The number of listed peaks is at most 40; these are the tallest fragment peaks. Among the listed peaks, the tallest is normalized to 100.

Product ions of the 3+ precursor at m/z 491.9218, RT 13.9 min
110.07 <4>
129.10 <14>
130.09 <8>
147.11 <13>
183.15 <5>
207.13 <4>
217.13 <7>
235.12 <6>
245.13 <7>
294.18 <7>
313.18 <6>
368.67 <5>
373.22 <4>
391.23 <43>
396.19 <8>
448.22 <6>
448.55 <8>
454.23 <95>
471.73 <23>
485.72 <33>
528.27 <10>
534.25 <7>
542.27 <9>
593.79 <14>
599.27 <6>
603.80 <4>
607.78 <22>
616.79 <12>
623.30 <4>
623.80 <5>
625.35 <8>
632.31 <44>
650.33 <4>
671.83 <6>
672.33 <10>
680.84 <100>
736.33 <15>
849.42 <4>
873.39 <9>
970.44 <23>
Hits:
- LPGC(cam)QRHPHPFK (high, 99%)
Theoretical neutral mass: 1472.7459 Da
Precursor error: -1.6 ppm
Matched intensity: 69%
Measured neutral mass: 1472.744 Da
Ion assignments:
110.07: imm. H
129.10: y1-H2O
130.09: y1-NH3
147.11: y1
183.15: a2
207.13: int HP-CO
217.13: int PF-CO
235.12: int HP
245.13: int PF
294.18: y2
313.18: y5(2+)
373.22: y3-H2O
391.23: y3
454.23: y11(3+)
542.27: b9(2+)
599.27: int PGC(cam)QR
603.80: y9(2+)
623.80: y10-NH3(2+)
625.35: y5
632.31: y10(2+)
672.33: y11-NH3(2+)
680.84: y11(2+)
736.33: int PGC(cam)QRH
849.42: b7

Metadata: Conditions of this sample: run type: standard. Acquired with HCD fragmentation. Source: synthetic peptides.